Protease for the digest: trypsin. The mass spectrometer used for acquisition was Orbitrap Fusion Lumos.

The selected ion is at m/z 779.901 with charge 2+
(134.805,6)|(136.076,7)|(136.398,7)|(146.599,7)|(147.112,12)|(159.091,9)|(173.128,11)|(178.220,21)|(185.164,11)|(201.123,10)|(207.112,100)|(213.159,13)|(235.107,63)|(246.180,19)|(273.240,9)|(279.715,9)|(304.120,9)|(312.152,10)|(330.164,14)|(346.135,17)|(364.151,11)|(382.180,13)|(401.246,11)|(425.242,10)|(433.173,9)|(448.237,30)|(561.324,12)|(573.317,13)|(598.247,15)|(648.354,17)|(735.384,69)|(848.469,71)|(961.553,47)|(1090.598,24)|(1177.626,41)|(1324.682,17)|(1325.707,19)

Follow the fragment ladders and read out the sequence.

The precursor's neutral mass is 1557.787 Da, given m/z 779.901 and charge 2+.

The y-ion series, read from the C-terminus, with a start of 19.018 (water plus a proton):
y1 147.112: +128.094 = K
y2 246.180: +99.068 = V
y4 448.237: +202.057 = possibly D + S (order not shown)
y5 561.324: +113.087 = L/I
y6 648.354: +87.030 = S
y7 735.384: +87.030 = S
y8 848.469: +113.085 = L/I
y9 961.553: +113.084 = L/I
y10 1090.598: +129.045 = E
y11 1177.626: +87.028 = S
y12 1324.682: +147.056 = F
Between the last y ion and the whole peptide (MH+): 234.11 = possibly A + Y, or F + S, or H + P (order not shown)

Reading the b ions from the N-terminus, with a proton (1.007) as the start:
b2 235.107: +234.100 = possibly A + Y, or F + S, or H + P (order not shown)
b3 382.180: +147.073 = F
b5 598.247: +216.067 = possibly D + T, or E + S (order not shown)

That gives <gap 234.100>FSELLSSL<gap 202.057>VK; these steps do not settle the rest. Leu and Ile weigh the same, so both are written L.

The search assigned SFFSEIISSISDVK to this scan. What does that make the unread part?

SF weighs 234.100, for the gap of 234.100.
SD weighs 202.059, for the gap of 202.057.
Total: 1557.793 Da calculated, 1557.787 Da from the precursor.

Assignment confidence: high, 99%
Fragment ions:
147.11  y1
173.13  internal IS-CO
201.12  internal IS
207.11  a2
235.11  b2
246.18  y2
312.15  internal SEI-H2O
330.16  internal SEI
346.14  internal FSE-H2O
364.15  internal FSE
382.18  b3
448.24  y4
561.32  y5
598.25  b5
648.35  y6
735.38  y7
848.47  y8
961.55  y9
1090.60  y10
1177.63  y11
1324.68  y12